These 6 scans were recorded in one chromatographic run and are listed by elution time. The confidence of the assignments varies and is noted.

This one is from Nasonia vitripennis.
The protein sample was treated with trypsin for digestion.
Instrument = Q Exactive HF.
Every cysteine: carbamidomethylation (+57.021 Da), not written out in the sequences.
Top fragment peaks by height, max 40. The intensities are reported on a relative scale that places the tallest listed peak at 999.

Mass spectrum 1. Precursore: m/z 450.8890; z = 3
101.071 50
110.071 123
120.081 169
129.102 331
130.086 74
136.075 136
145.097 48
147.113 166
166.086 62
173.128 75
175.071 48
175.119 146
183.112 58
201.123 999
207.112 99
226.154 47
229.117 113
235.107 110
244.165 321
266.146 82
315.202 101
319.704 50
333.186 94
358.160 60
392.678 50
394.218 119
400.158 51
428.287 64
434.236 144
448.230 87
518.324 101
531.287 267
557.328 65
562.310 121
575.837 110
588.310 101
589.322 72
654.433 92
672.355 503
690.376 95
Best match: SFRGPW(+31.99)GPTASR
Estimated confidence: fairly confident
Backbone bonds with an ion: 7 of 11
Assignments: 120.081 immonium F; 175.119 y1; 207.112 a2; 235.107 b2; 266.146 y5^2; 333.186 y3; 434.236 y4; 448.230 b4; 531.287 y5; 588.310 y6

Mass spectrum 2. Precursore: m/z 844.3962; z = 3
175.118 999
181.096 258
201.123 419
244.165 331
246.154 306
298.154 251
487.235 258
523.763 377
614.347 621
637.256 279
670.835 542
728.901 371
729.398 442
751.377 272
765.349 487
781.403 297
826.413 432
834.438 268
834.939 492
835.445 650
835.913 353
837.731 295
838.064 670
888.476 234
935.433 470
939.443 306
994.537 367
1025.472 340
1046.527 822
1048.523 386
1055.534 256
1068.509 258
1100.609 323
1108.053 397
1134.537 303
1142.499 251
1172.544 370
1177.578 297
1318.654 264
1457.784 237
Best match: CPSGLHFDDISKFCTFKNEAR via the M+2 peak
Estimated confidence: fairly confident
Backbone bonds with an ion: 6 of 20
Protein: Chitin-binding type-2 domain-containing protein (100123586, A0A7M7G9E5)
Species: Nasonia vitripennis
Assignments: 175.118 y1; 246.154 y2; 837.731 p-H2O^3; 838.064 p-H2O^3 13C; 939.443 y15^2; 1025.472 y8; 1142.499 b10; 1172.544 y9

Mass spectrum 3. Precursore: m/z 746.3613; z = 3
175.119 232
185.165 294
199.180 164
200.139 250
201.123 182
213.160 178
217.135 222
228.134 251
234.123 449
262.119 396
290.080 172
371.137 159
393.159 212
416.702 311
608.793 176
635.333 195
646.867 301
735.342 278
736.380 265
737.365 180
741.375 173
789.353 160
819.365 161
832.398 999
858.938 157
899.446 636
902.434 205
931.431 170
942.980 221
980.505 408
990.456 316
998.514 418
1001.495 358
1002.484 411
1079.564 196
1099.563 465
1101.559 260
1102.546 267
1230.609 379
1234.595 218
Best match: VIDEKGEMVPFGTPGELCTR via the M+2 peak
Estimated confidence: fairly confident
Backbone bonds with an ion: 7 of 19
Assignments: 175.119 y1; 185.165 a2; 213.160 b2; 416.702 y7^2; 608.793 y11-H2O^2; 735.342 y6; 832.398 y7; 902.434 b8; 990.456 y9; 1001.495 b9; 1234.595 y11

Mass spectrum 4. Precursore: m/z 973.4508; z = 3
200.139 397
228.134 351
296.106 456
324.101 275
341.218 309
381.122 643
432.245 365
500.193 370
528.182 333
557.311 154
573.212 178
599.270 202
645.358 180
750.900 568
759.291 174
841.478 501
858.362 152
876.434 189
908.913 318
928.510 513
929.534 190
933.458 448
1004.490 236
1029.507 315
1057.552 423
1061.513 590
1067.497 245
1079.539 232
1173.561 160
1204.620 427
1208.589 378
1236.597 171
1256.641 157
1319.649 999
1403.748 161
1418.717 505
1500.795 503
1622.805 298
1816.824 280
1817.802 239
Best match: GDEGDVWVAQN(+0.98)DEPPFAVEEIKDVEK via the M+2 peak
Estimated confidence: doubtful
Next best: GDEGDVWVAQNDEPPFAVEEIKDVEK via the M+3 peak (doubtful); GDEGDVWVAQ(+0.98)NDEPPFAVEEIKDVEK via the M+2 peak (doubtful)
Deamidation and a 13C precursor both add about 1 Da.
Assignments (first sequence): 573.212 b6; 750.900 y13^2; 759.291 b7; 858.362 b8; 1079.539 y19^2; 1403.748 y12; 1500.795 y13

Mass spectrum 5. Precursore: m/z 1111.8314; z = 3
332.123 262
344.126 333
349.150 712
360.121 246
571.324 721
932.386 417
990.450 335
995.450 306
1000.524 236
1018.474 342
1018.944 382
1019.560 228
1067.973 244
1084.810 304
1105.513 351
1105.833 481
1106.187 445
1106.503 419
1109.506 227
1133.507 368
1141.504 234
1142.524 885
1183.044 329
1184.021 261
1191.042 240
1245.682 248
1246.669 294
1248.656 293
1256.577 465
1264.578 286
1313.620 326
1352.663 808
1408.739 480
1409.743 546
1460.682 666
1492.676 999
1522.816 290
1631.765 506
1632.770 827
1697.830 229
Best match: QGYPM(+15.99)DLFVMVSNYQDDRVNQPEPTGCR via the M+1 peak
Estimated confidence: tentative
Next best: QGYPMDLFVM(+15.99)VSNYQDDRVNQPEPTGCR via the M+1 peak (doubtful)
Localization is not certain.
Assignments (first sequence): 332.123 b3-NH3; 349.150 b3; 360.121 internal PM(+15.99)D; 995.450 y25^3; 1067.973 y18^2; 1105.513 p-H2O^3; 1105.833 p-NH3^3; 1133.507 y19^2; 1183.044 y20^2; 1256.577 y21^2; 1460.682 y25-CH4SO^2; 1492.676 y25^2

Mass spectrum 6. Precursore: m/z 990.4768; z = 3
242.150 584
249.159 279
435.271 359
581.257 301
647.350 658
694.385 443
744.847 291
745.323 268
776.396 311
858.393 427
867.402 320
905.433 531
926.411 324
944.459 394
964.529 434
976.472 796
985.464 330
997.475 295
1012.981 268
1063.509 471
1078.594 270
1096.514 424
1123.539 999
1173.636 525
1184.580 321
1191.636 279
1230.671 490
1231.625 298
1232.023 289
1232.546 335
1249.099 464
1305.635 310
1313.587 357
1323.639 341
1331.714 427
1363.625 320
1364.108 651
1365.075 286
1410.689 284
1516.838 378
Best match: unassigned